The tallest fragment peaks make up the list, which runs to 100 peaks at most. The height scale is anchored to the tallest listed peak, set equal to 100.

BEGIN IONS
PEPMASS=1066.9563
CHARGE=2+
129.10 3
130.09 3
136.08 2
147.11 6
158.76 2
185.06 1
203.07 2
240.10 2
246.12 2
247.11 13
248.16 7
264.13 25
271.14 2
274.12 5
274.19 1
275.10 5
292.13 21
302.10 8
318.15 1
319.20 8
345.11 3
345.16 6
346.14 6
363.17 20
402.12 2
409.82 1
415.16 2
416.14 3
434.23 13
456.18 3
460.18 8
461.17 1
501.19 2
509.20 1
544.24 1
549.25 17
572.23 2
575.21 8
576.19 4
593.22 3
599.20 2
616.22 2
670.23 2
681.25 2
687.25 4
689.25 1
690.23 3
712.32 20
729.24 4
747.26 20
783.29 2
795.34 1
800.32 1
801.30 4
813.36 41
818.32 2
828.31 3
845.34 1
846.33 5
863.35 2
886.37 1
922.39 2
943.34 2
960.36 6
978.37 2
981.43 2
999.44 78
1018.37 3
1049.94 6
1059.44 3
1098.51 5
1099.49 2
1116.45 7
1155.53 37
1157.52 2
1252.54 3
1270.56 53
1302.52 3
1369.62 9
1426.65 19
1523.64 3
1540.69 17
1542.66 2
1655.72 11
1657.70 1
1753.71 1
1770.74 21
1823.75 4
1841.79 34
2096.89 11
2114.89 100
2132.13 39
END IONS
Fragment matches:
mz,ion
147.11,y1 +K
248.16,y2 +T
319.20,y3 +A
434.23,y4 +D
549.25,y5 +D
712.32,y6 +Y
813.36,y7 +T
999.44,y8 +W
1098.51,y9 +V
1155.53,y10 +G
1270.56,y11 +D
1369.62,y12 +V
1426.65,y13 +G
1540.69,y14 +N
1655.72,y15 +D
1770.74,y16 +N[Deamidated]
1841.79,y17 +A
292.13,b2 +QY
363.17,b3 +A
593.22,b5 +N[Deamidated]D
863.35,b8 +NGV
978.37,b9 +D
129.10,y1-18
130.09,y1-17
981.43,y8-18
1753.71,y16-17
274.12,b2-18
275.10,b2-17
345.16,b3-18
346.14,b3-17
460.18,b4-18
575.21,b5-18
576.19,b5-17
689.25,b6-18
690.23,b6-17
747.26,b7-17
845.34,b8-18
846.33,b8-17
1018.37,b10-17
1116.45,b11-18
264.13,a2
271.14,int. NGV
302.10,int. AN[Deamidated]D
345.11,int. N[Deamidated]DN
402.12,int. N[Deamidated]DNG
416.14,int. AN[Deamidated]DN
136.08,Y immonium
Best match: QYAN[Deamidated]DNGVDGVWTYDDATK [0.99]
PTMs: deamidation on N4
Molecular formula: C92H129N23O36
Matched intensity: 69%
Bonds covered: 17 of 18
From protein: Immunoglobulin G-binding protein G (spg, P06654)
Position in protein: 328-346
Protein's organism: Streptococcus sp.
Observed mass: 2131.898 Da

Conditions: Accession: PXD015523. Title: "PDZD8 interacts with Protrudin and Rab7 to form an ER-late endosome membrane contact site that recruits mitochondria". Sampled organism(s): Homo sapiens. Enzymatic digestion was performed using trypsin. Note that the instrument was Q Exactive Plus. Fragments with a clear isotope pattern were recalculated as singly charged ions.